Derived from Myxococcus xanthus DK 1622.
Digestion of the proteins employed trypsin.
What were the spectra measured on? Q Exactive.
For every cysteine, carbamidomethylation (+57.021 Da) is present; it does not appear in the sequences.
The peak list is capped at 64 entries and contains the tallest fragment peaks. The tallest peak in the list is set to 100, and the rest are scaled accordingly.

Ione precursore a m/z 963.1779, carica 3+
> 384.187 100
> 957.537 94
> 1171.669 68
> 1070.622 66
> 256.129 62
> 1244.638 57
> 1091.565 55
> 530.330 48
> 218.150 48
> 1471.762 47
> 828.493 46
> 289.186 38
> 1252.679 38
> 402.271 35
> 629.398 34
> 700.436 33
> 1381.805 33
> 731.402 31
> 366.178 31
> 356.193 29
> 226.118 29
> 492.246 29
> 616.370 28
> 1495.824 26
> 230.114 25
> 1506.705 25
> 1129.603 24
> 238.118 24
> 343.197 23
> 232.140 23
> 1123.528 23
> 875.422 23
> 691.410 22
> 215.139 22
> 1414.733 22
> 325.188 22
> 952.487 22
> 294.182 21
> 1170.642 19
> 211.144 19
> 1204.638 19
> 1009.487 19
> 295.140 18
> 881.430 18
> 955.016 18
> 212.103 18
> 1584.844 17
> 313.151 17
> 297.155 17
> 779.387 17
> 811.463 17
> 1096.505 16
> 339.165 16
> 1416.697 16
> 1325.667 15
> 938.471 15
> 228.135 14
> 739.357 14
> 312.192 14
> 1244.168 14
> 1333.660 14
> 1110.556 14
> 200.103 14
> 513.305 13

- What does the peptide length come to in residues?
  30 residues long.

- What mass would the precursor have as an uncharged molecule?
  Mass (neutral) 2886.512 Da, computed as (m/z − 1.00728) × 3.

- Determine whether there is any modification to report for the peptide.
  None.

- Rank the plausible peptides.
  GAPASPPPAESLSTEGGPLTLEQAVQLAAK
Assignment confidence: almost certain

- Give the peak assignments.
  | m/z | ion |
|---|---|
| 384.187 | b5 |
| 957.537 | y9 |
| 1171.669 | y11 |
| 1070.622 | y10 |
| 256.129 | int(PAS) |
| 530.330 | y5 |
| 218.150 | y2 |
| 828.493 | y8 |
| 289.186 | y3 |
| 402.271 | y4 |
| 629.398 | y6 |
| 700.436 | y7 |
| 1381.805 | y13 |
| 366.178 | b5-H2O |
| 356.193 | a5 |
| 226.118 | b3 |
| 492.246 | int(PPPAE) |
| 1506.705 | b17 |
| 238.118 | int(PAS-H2O) |
| 875.422 | b10 |
| 691.410 | y13++ |
| 215.139 | int(LT) |
| 325.188 | int(GGPL) |
| 294.182 | int(PLT-H2O) |
| 211.144 | int(PL) |
| 955.016 | y19-NH3++ |
| 212.103 | int(GGP) |
| 297.155 | b4 |
| 811.463 | y8-NH3 |
| 228.135 | int(VQ) |
| 312.192 | int(PLT) |
| 200.103 | int(QA) |
| 513.305 | y5-NH3 |

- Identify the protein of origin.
  Efflux transporter, outer membrane efflux protein (MXAN_3905, Q1D5I8), residues 43 to 72.

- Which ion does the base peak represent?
  The peak at m/z 384.187 comes from b5, that is, the first 5 residues (GAPAS), charge 1+.

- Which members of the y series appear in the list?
  y2, y3, y4, y5, y6, y7, y8, y9, y10, y11 and y13.

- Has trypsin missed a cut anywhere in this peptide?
  Missed cleavages: none.